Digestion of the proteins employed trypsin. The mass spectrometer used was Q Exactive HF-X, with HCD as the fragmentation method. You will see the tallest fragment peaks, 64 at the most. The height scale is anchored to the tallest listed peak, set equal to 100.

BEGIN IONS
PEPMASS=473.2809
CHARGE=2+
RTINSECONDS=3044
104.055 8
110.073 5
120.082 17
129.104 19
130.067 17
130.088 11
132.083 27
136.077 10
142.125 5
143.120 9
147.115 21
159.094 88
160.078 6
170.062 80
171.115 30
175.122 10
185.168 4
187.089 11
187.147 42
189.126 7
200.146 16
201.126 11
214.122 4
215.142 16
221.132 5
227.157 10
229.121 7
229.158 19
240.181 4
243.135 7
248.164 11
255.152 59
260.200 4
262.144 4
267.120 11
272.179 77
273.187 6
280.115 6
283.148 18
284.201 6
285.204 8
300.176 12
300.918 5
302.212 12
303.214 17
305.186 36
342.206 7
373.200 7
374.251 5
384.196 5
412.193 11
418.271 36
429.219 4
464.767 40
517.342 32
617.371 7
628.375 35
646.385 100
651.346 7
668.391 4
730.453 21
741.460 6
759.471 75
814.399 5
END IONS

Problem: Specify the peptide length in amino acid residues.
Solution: 8 residues in total.

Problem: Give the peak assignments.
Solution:
147.115: y1 +K
248.164: y2 +T
305.186: y3 +G
418.271: y4 +L
517.342: y5 +V
646.385: y6 +E
759.471: y7 +L
300.176: b2 +WL
429.219: b3 +E
129.104: y1-H2O
130.088: y1-NH3
201.126: y4-NH3 2+
628.375: y6-H2O
741.460: y7-H2O
272.179: a2
464.767: p-NH3 2+
143.120: internal LG-CO
171.115: internal LG
229.121: internal EV
342.206: internal LEV
159.094: Imm-W

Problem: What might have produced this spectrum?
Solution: WLEVLGTK
Reliability: high, 99%
Alternative assignments: nothing close